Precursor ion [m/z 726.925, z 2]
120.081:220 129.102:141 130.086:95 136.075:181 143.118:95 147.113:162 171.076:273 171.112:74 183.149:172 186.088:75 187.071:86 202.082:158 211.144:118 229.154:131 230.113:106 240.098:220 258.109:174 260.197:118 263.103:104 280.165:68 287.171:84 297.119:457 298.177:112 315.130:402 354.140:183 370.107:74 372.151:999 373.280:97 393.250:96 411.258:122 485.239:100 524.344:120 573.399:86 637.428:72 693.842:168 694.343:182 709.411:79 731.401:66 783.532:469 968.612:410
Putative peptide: [Acetyl]-GASGGIGQPLSLLLK
Reliability: 99%
PTMs: acetylation on the N-terminus
Intensity explained: 79%
Bonds covered: 10 of 14
Protein: Malate dehydrogenase, mitochondrial (MDH2, P40926)
Taxon: Homo sapiens
Neutral mass: 1451.835 Da
Order taken from the database: G1-A2, G7-Q8, P9-L10, S11-L12
Peak labels:
129.102,y1-H2O+
130.086,y1-NH3+
143.118,int. GI-CO
147.113,y1+
171.076,b2+
171.112,int. GI
183.149,int. PL-CO
186.088,int. GQ
202.082,int. SGG
211.144,int. PL
230.113,a3+
240.098,b3-H2O+
258.109,b3+
260.197,y2+
280.165,int. PLS-H2O
297.119,b4-H2O+
298.177,int. PLS
315.130,b4+
354.140,b5-H2O+
372.151,b5+
373.280,y3+
411.258,int. PLSL
485.239,b6+
524.344,int. PLSLL
573.399,y5+
637.428,int. PLSLLL
783.532,y7+
968.612,y9+

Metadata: The origin of the sample is Homo sapiens. Post-mortem brain tissue from a person with dementia was separated by ultracentrifugation into soluble and aggregated (amyloidal plaque) protein fractions to profile their proteomes and protein deamidation. Tryptic peptides of each preparation were fractionated by ERLIC and each fraction analysed by LC-MS/MS. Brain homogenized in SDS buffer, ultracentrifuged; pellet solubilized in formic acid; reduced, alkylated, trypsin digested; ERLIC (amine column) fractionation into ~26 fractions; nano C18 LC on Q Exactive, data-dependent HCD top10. The sample: run type: fraction series; material: post-mortem brain tissue; clinical group: dementia; fraction: ERLIC fraction 04. Fragmentation was done with HCD.